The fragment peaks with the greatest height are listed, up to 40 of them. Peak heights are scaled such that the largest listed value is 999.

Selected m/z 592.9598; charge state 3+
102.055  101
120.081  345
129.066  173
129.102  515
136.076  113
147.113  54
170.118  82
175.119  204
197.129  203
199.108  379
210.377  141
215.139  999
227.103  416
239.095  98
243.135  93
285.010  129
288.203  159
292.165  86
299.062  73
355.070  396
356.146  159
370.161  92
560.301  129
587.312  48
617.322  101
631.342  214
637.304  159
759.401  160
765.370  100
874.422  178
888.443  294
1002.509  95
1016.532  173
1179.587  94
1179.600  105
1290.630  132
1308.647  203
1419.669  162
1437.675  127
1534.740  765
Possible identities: unknown
Observed mass: 1775.858 Da

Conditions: Derived from Bacillus subtilis subsp. subtilis str. 168. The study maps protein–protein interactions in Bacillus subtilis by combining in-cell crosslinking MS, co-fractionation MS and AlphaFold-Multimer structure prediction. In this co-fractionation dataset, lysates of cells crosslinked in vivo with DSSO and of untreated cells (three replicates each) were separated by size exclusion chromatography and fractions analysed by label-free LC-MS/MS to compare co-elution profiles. Enzyme used for proteolysis: trypsin. Spectra were acquired on Q Exactive.